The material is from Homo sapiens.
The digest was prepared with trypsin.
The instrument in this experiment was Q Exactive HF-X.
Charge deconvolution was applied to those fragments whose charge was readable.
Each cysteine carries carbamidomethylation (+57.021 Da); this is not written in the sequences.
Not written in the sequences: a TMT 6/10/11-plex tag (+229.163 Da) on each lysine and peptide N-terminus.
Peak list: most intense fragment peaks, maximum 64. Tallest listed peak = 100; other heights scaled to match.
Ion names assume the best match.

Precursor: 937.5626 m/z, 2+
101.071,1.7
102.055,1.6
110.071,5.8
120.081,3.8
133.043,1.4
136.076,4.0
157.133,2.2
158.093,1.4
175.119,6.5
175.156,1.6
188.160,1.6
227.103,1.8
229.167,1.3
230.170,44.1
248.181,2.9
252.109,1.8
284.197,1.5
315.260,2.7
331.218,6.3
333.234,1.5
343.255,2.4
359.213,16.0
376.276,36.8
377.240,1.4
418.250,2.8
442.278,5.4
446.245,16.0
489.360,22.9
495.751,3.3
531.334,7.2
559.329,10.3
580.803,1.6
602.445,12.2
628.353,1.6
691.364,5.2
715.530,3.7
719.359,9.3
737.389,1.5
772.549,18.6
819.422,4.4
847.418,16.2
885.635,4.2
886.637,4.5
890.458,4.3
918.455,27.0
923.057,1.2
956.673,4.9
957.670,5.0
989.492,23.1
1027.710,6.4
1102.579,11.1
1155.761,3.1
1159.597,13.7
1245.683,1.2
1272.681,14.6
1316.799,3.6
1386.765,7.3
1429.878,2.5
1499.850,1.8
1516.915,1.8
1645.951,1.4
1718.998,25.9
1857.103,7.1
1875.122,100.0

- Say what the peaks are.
  whole tag (230.17), y1 (376.28), b6 (918.46), b7 (989.49), y2 (489.36), y5 (772.55), b5 (847.42), b1 (359.21), b2 (446.25), b10 (1272.68), b9 (1159.60), y3 (602.45), b8 (1102.58), b3 (559.33), b4 (719.36), a3 (531.33), y8 (1027.71), a1 (331.22), a4 (691.36), y7 M+1 (957.67), y7 (956.67), y6 M+1 (886.64), a5 (819.42), a6 (890.46), y6 (885.64), y4 (715.53), y9 (1155.76), a2 (418.25), imm(Q) (101.07), imm(E) (102.06), internal-LGL (284.20), imm(C(cam)) (133.04)

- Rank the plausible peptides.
  ESLCQAALGLILK
Estimated probability: 99%

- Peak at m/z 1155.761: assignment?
  The peak at m/z 1155.761 comes from y9, that is, the last 9 residues (QAALGLILK), charge 1+.

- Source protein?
  Methylcrotonoyl-CoA carboxylase subunit alpha, mitochondrial (MCCC1, Q96RQ3), residues 506 to 518.